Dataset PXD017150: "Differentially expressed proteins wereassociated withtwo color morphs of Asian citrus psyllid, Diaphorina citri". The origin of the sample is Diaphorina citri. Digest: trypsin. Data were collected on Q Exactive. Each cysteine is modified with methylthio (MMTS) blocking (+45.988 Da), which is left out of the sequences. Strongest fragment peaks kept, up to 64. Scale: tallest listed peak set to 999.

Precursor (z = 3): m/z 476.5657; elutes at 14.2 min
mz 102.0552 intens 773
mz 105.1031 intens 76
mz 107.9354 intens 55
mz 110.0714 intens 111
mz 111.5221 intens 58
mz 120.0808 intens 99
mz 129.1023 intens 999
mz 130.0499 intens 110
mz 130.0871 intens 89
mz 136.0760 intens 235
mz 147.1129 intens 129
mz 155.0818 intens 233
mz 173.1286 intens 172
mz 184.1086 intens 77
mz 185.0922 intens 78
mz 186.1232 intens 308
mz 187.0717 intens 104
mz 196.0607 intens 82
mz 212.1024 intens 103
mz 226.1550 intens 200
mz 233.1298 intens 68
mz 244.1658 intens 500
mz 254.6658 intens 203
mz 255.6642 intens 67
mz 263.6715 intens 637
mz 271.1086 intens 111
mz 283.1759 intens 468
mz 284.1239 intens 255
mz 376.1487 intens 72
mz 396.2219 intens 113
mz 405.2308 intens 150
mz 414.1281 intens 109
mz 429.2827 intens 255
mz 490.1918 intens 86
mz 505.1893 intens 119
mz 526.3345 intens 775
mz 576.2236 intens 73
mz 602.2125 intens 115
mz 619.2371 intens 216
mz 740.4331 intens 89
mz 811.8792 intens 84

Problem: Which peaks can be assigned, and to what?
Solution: 147.1129 -> y1 +K; 244.1658 -> y2 +P; 429.2827 -> y4 +GK; 526.3345 -> y5 +P; 263.6715 -> y5^2+; 405.2308 -> y8^2+ +PGE; 212.1024 -> b2 +NP; 490.1918 -> b4 +YD; 619.2371 -> b5 +E; 129.1023 -> y1-H2O; 130.0871 -> y1-NH3; 226.1550 -> y2-H2O; 396.2219 -> y8-H2O^2+; 602.2125 -> b5-NH3; 184.1086 -> a2; 155.0818 -> int(PG); 186.1232 -> int(GK); 187.0717 -> int(GE); 283.1759 -> int(PGK); 284.1239 -> int(EPG); 376.1487 -> int(PYD); 102.0552 -> immonium E; 136.0760 -> immonium Y

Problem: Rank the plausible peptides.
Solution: NPYDEPGEPGKPK
Est. probability: 99%

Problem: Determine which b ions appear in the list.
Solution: b2, b4 and b5.